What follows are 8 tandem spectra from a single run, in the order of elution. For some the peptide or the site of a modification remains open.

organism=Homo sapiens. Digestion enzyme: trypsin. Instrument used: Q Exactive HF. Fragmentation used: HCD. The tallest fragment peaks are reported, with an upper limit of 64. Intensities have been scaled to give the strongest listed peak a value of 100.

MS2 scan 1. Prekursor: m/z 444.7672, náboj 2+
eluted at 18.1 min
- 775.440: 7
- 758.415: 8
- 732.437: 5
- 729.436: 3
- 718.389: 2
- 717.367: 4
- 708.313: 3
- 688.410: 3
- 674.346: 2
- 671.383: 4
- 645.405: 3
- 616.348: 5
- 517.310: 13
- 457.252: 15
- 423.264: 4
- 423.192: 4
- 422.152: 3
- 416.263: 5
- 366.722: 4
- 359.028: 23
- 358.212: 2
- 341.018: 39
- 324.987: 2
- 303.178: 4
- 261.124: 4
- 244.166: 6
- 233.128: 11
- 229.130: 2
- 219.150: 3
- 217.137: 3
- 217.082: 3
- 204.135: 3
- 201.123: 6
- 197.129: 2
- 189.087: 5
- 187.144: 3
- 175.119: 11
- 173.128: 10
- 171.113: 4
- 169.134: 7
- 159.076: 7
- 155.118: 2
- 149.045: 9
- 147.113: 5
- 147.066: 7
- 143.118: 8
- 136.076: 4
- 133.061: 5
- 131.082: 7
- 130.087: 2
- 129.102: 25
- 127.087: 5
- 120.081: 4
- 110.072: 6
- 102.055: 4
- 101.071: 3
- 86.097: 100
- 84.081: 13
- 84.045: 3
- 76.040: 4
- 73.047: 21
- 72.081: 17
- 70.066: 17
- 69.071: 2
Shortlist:
1. ISK(carb)TLQR: likely
Peaks accounted for:
m/z 86.097: L/I immonium
m/z 517.310: y4
m/z 175.119: y1
m/z 173.128: a2
m/z 758.415: y6-NH3
m/z 775.440: y6
m/z 201.123: b2
m/z 416.263: y3
m/z 303.178: y2
m/z 671.383: y5-NH3
m/z 688.410: y5
m/z 84.045: Q-NH3 immonium
m/z 101.071: Q immonium

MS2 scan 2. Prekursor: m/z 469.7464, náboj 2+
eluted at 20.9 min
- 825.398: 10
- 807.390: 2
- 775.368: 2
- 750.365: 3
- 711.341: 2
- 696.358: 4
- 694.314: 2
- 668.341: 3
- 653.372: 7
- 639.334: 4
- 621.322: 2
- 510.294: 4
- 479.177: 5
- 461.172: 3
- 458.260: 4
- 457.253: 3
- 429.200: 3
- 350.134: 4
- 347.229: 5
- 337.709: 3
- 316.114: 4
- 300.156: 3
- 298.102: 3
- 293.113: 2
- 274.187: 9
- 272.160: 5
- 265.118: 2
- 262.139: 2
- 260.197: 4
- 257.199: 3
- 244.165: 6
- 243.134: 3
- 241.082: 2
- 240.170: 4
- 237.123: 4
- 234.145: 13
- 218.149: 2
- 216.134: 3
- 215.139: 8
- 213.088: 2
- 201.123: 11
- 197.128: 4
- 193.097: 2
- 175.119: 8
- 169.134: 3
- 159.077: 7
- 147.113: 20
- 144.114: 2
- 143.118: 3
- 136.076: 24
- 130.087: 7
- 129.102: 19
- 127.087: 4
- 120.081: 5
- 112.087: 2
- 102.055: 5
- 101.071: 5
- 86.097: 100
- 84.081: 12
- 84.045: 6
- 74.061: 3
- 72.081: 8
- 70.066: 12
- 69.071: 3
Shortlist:
1. IE(cam)EYISK: possible
2. IEE(cam)YISK: unlikely
The fragments leave the site open.
Peaks accounted for for the leading candidate:
m/z 86.097: L/I immonium
m/z 136.076: Y immonium
m/z 147.113: y1
m/z 129.102: y1-H2O
m/z 234.145: y2
m/z 84.081: K-NH3 immonium
m/z 201.123: int. IS
m/z 825.398: y6
m/z 130.087: y1-NH3
m/z 84.045: E-H2O immonium
m/z 479.177: int. E(cam)EY
m/z 102.055: E immonium
m/z 347.229: y3
m/z 272.160: a2
m/z 510.294: y4
m/z 639.334: y5
m/z 316.114: int. E(cam)E
m/z 298.102: int. E(cam)E-H2O
m/z 300.156: b2
m/z 216.134: y2-H2O
m/z 429.200: b3
m/z 621.322: y5-H2O
m/z 807.390: y6-H2O
m/z 293.113: int. EY
m/z 265.118: int. EY-CO

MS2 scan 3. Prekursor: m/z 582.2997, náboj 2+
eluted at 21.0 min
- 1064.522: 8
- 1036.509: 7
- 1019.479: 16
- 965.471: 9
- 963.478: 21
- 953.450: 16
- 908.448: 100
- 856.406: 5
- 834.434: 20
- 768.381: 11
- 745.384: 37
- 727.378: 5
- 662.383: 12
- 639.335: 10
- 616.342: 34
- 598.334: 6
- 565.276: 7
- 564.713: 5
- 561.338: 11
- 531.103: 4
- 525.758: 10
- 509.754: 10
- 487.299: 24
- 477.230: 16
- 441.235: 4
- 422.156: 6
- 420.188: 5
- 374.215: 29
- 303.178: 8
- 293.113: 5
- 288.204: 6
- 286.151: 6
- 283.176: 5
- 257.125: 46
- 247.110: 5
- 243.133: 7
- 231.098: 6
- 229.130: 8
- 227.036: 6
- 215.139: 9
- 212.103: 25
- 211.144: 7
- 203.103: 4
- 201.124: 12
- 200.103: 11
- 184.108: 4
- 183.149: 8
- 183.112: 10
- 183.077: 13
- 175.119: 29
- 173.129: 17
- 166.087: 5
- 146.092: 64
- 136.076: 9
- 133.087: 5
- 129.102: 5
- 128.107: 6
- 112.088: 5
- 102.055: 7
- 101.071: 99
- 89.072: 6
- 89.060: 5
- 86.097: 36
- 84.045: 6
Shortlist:
1. VTED(cam)TSSVLR: likely
Peaks accounted for:
m/z 86.097: L/I immonium
m/z 175.119: y1
m/z 963.478: y8
m/z 834.434: y7
m/z 173.129: a2
m/z 662.383: y6
m/z 201.124: b2
m/z 561.338: y5
m/z 183.112: b2-H2O
m/z 1064.522: y9
m/z 102.055: E immonium
m/z 84.045: E-H2O immonium
m/z 288.204: y2
m/z 112.088: R-NH3 immonium

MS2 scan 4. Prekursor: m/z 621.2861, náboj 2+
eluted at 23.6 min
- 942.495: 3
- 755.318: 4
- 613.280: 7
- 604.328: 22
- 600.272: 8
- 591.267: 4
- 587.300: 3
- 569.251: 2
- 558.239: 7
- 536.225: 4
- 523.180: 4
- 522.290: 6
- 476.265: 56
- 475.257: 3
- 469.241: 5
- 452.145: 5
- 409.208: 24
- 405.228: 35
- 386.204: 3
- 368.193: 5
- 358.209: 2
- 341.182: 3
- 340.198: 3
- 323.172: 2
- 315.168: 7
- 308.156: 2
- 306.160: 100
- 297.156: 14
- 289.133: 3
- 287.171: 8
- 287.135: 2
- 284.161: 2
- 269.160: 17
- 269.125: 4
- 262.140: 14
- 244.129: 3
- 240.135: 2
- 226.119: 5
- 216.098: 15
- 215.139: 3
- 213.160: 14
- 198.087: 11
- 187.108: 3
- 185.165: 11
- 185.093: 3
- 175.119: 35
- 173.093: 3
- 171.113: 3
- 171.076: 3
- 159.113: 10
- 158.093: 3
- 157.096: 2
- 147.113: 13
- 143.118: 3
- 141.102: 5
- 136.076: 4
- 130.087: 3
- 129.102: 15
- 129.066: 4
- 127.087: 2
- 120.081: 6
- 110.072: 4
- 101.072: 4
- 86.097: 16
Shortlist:
1. AGSVATC(triox)QAVMR: probable
Precursor error: +2.9 ppm
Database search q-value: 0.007
Taxon: Homo sapiens
Stretches of unproven order: A1-G2
Peaks accounted for:
m/z 306.160: y2
m/z 476.265: y4
m/z 405.228: y3
m/z 175.119: y1
m/z 604.328: y5
m/z 216.098: b3
m/z 297.156: b4-H2O
m/z 198.087: b3-H2O
m/z 159.113: int. SV-CO
m/z 287.171: a4
m/z 315.168: b4
m/z 368.193: b5-H2O
m/z 469.241: b6-H2O
m/z 226.119: int. GSV-H2O
m/z 452.145: int. ATC(triox)Q
m/z 101.072: a2
m/z 755.318: y6
m/z 129.066: b2
m/z 587.300: y5-NH3
m/z 244.129: int. GSV
m/z 187.108: int. SV
m/z 143.118: int. VA-CO
m/z 386.204: b5
m/z 289.133: y2-NH3
m/z 171.113: int. VA
m/z 158.093: y1-NH3
m/z 173.093: int. AT
m/z 358.209: a5

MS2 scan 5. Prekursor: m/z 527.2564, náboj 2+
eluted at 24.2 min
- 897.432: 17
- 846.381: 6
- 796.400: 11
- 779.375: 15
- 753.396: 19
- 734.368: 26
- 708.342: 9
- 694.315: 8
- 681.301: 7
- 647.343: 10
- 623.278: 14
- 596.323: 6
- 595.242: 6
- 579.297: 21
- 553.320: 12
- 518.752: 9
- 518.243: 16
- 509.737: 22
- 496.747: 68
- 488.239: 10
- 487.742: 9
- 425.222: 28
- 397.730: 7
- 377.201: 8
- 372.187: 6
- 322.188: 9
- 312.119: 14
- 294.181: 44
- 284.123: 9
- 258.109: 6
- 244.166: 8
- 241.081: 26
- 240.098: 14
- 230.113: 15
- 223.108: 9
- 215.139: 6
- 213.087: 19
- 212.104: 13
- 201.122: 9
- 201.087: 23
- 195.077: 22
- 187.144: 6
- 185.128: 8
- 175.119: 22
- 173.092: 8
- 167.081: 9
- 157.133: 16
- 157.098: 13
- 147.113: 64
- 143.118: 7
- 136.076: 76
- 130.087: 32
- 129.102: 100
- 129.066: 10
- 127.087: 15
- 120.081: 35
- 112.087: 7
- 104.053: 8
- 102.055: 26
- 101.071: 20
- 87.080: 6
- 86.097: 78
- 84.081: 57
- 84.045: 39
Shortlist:
1. QEAEK(carb)MFK: probable
Precursor error: +2.1 ppm
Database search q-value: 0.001
Taxon: Homo sapiens
Stretches of unproven order: Q1-E2, A3-E4
Peaks accounted for:
m/z 129.102: y1-H2O
m/z 147.113: y1
m/z 84.081: K-NH3 immonium
m/z 294.181: y2
m/z 84.045: E-H2O immonium
m/z 120.081: F immonium
m/z 130.087: y1-NH3
m/z 425.222: y3
m/z 241.081: b2-NH3
m/z 102.055: E immonium
m/z 579.297: y4-NH3
m/z 101.071: a1
m/z 230.113: a2
m/z 779.375: y6-NH3
m/z 312.119: b3-NH3
m/z 240.098: b2-H2O
m/z 796.400: y6
m/z 708.342: y5-NH3
m/z 104.053: M immonium
m/z 596.323: y4
m/z 258.109: b2
m/z 372.187: int. AEK(carb)

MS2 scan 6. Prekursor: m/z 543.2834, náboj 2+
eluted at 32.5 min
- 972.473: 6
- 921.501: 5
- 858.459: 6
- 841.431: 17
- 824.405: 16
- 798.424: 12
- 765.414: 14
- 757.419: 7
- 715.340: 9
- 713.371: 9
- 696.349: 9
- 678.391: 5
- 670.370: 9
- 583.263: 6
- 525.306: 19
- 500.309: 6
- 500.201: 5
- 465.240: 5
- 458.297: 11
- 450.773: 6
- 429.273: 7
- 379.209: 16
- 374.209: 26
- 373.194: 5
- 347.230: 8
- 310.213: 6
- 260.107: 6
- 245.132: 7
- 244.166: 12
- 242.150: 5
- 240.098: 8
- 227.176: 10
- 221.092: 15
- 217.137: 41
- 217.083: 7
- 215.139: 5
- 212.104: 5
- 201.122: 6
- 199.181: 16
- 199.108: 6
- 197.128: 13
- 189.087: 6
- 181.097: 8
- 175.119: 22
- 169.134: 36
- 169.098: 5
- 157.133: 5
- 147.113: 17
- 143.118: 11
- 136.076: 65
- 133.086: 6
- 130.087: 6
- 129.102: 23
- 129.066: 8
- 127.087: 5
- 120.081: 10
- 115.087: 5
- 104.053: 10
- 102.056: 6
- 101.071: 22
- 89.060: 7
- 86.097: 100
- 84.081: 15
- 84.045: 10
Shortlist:
1. IMQK(carb)YGFR: probable
Precursor error: +3.2 ppm
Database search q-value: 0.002
Taxon: Homo sapiens
Stretches of unproven order: K4-Y5, G6-F7
Peaks accounted for:
m/z 86.097: L/I immonium
m/z 136.076: Y immonium
m/z 217.137: a2
m/z 101.071: Q immonium
m/z 175.119: y1
m/z 841.431: y6
m/z 379.209: y3
m/z 824.405: y6-NH3
m/z 221.092: int. YG
m/z 104.053: M immonium
m/z 84.045: Q-NH3 immonium
m/z 120.081: F immonium
m/z 696.349: y5-NH3
m/z 713.371: y5
m/z 245.132: b2
m/z 260.107: int. MQ
m/z 972.473: y7
m/z 373.194: b3

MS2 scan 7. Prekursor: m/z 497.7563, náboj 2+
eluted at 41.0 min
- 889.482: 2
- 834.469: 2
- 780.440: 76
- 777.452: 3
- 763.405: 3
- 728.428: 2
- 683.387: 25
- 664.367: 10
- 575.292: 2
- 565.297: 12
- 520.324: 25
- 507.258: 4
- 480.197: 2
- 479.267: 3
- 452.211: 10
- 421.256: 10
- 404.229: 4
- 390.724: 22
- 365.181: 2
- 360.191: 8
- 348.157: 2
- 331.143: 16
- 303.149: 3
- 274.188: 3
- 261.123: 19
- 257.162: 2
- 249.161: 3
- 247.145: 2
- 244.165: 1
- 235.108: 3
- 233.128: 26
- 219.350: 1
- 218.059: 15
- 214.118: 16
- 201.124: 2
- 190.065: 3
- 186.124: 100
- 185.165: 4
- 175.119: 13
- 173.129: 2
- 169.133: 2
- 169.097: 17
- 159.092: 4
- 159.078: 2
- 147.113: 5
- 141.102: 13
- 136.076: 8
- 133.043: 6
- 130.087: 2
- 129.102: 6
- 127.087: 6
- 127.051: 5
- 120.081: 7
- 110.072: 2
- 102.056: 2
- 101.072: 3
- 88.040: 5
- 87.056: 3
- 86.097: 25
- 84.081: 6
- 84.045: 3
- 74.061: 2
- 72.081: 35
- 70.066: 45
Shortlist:
1. C(cam)GLVLSW(diox)K: likely
Peaks accounted for:
m/z 72.081: V immonium
m/z 86.097: L/I immonium
m/z 331.143: b3
m/z 218.059: b2
m/z 565.297: y4
m/z 452.211: y3
m/z 664.367: y5
m/z 129.102: y1-H2O
m/z 84.081: K-NH3 immonium
m/z 133.043: a1
m/z 147.113: y1
m/z 159.092: W immonium
m/z 777.452: y6
m/z 190.065: a2
m/z 303.149: a3
m/z 834.469: y7
m/z 365.181: y2
m/z 130.087: y1-NH3
m/z 348.157: y2-NH3

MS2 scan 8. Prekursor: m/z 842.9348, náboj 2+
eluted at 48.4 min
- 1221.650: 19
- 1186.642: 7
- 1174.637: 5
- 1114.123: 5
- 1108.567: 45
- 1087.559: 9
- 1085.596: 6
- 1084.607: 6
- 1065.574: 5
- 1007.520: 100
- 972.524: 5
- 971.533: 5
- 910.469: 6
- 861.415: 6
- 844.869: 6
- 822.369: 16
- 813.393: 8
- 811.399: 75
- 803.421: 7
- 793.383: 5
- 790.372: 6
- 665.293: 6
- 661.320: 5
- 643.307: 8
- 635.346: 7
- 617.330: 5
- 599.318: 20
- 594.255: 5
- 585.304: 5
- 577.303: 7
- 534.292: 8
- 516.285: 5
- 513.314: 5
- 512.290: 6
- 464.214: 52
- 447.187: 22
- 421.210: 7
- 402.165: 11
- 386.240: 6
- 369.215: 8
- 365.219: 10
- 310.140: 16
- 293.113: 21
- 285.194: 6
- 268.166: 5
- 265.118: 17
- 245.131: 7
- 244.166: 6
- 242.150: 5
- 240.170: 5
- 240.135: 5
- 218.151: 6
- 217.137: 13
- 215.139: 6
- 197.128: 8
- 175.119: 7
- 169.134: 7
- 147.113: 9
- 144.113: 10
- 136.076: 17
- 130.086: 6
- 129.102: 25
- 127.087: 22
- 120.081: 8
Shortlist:
1. YEK(carb)LTPVPDSFFAK: probable
Precursor error: +2.5 ppm
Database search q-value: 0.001
Taxon: Homo sapiens
Stretches of unproven order: Y1-E2, P8-D9
Peaks accounted for:
m/z 1007.520: y9
m/z 811.399: y7
m/z 464.214: b3
m/z 1108.567: y10
m/z 129.102: y1-H2O
m/z 447.187: b3-NH3
m/z 293.113: b2
m/z 599.318: y5
m/z 1221.650: y11
m/z 265.118: a2
m/z 136.076: Y immonium
m/z 365.219: y3
m/z 147.113: y1
m/z 120.081: F immonium
m/z 197.128: int. PV
m/z 643.307: int. PVPDSF
m/z 577.303: b4
m/z 169.134: int. PV-CO
m/z 665.293: int. PDSFFA
m/z 218.151: y2
m/z 130.086: y1-NH3
m/z 386.240: int. K(carb)LT
m/z 910.469: y8
m/z 215.139: int. LT
m/z 285.194: int. K(carb)L
m/z 512.290: y4
m/z 594.255: int. PDSFF
m/z 661.320: b5-NH3
m/z 793.383: y7-H2O